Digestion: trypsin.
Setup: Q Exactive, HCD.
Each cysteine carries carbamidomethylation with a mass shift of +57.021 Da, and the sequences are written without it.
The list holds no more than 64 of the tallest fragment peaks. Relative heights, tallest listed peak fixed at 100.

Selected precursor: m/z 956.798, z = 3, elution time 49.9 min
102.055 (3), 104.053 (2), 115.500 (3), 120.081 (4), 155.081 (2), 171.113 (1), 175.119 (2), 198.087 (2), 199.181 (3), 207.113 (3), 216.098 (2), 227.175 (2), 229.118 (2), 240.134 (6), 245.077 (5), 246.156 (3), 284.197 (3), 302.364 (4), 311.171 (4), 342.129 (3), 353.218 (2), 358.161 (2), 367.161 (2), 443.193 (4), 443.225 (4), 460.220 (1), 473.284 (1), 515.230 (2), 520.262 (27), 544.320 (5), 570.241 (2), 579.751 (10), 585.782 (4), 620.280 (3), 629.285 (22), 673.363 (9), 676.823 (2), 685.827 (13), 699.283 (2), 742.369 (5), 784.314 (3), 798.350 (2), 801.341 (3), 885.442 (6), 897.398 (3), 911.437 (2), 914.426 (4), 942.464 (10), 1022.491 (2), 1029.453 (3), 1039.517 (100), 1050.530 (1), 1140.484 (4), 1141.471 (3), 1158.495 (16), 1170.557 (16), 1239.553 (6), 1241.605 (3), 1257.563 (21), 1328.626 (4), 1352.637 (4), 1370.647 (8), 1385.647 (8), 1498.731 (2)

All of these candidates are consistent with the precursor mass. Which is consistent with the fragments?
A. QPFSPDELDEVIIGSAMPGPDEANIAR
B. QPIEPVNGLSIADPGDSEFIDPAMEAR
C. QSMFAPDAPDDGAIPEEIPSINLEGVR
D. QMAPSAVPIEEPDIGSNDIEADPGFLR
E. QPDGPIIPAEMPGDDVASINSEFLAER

The peptide is QPFSPDELDEVIIGSAMPGPDEANIAR (A).

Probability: 0.99
Ion assignments: 175.119 [y1], 246.156 [y2], 473.284 [y4], 544.320 [y5], 673.363 [y6], 885.442 [y8], 443.225 [y8^2+], 942.464 [y9], 1039.517 [y10], 520.262 [y10^2+], 1170.557 [y11], 585.782 [y11^2+], 1241.605 [y12], 1328.626 [y13], 1385.647 [y14], 1498.731 [y15], 460.220 [b4], 801.341 [b7], 914.426 [b8], 1029.453 [b9], 1158.495 [b10], 1257.563 [b11], 1370.647 [b12], 1022.491 [y10-17], 443.193 [b4-17], 784.314 [b7-17], 897.398 [b8-17], 1140.484 [b10-18], 1141.471 [b10-17], 1239.553 [b11-18], 1352.637 [b12-18], 155.081 [int PG], 171.113 [int IG], 198.087 [int GSA-18], 199.181 [int II-28], 216.098 [int GSA], 227.175 [int II], 229.118 [int LD], 245.077 [int DE], 284.197 [int IIG], 342.129 [int PDE], 358.161 [int DEL], 367.161 [int PGPD], 570.241 [int PDELD], 699.283 [int PDELDE], 102.055 [E immonium], 104.053 [M immonium], 120.081 [F immonium]